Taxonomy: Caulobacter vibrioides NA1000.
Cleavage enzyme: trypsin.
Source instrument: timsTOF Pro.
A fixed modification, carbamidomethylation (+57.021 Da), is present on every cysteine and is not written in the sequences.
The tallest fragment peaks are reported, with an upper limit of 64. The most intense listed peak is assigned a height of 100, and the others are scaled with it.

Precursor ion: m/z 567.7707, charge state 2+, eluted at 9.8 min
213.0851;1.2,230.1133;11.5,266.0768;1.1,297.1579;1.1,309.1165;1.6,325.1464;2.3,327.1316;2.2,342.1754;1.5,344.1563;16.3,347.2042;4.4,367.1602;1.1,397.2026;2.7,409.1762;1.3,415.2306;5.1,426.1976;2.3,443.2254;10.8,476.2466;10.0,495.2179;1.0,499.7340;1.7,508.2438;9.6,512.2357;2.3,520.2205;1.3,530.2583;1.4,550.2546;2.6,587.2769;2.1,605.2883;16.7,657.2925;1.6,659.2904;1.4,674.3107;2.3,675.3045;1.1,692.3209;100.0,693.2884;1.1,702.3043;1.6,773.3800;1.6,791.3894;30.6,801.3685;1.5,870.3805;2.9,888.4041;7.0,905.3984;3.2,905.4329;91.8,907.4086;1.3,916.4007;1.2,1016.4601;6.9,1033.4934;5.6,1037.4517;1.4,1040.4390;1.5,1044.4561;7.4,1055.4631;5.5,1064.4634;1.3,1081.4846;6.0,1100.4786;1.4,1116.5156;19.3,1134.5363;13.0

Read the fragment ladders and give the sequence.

The neutral mass calculated from the precursor m/z 567.7707 and charge 2+ is 1133.527 Da.

Starting from water plus a proton (19.018), the y series reads from the C-terminus:
y(n) 347.2042: +328.1864 = unidentified residues
y(n) 476.2466: +129.0424 = E
y(n) 605.2883: +129.0417 = E
y(n) 692.3209: +87.0326 = S
y(n) 791.3894: +99.0685 = V
y(n) 905.4329: +114.0435 = N
y(n) 1033.4934: +128.0605 = Q
Step from the last y ion to MH+: 101.04 = T

b series read N-terminus first; origin at a proton (1.007):
b2 230.1133: +229.1060 = a gap that could be Q + T
b3 344.1563: +114.0430 = N
b4 443.2254: +99.0691 = V
b5 530.2583: +87.0329 = S

The steps fix TQNVSEE(328.1864 Da), where a mass stands for residues that they leave open.

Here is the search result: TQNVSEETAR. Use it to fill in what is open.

Gap 328.1864 -> TAR (328.186)
Peptide mass: 1133.531 Da (calculated).

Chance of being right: 0.99
Peak assignments: 213.0851 = b2-NH3, 230.1133 = b2, 327.1316 = b3-NH3, 342.1754 = internal QNV, 344.1563 = b3, 347.2042 = y3, 415.2306 = a4, 426.1976 = b4-NH3, 443.2254 = b4, 476.2466 = y4, 508.2438 = y9-H2O²⁺, 530.2583 = b5, 587.2769 = y5-H2O, 605.2883 = y5, 674.3107 = y6-H2O, 692.3209 = y6, 773.3800 = y7-H2O, 791.3894 = y7, 888.4041 = y8-NH3, 905.4329 = y8, 1016.4601 = y9-NH3, 1033.4934 = y9, 1134.5363 = parent